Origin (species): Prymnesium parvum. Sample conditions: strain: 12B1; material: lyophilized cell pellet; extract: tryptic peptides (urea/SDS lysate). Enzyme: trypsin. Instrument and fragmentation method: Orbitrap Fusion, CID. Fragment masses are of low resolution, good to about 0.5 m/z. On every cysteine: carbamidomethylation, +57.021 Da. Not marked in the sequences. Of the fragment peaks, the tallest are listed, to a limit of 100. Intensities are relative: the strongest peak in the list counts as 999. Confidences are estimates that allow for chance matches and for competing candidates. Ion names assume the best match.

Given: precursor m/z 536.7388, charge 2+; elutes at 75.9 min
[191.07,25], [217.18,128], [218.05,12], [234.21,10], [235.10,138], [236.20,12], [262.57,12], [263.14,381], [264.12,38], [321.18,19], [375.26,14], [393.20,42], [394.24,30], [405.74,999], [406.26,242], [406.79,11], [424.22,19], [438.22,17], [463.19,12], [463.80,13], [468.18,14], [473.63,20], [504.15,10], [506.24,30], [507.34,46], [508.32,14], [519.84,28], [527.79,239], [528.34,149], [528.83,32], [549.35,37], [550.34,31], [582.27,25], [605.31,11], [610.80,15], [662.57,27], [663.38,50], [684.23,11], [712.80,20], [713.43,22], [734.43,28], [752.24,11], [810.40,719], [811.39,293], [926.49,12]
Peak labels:
217.18,y2-NH3
235.10,a2
263.14,b2
405.74,y7²⁺
527.79,prec-H2O²⁺
582.27,y5
713.43,y6
734.43,b6-H2O
810.40,y7
811.39,y7+i
Top hit: FDPMNFSSK
Est. probability: 99%
Next best: nothing close
Formula: C48H69N11O15S | Calculated mass: 1071.4695 Da | Error: -6.0 ppm | Intensity explained: 73% | Bonds covered: 3 of 8 | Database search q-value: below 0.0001 | Order not shown by the fragments: F1-D2, N5-K9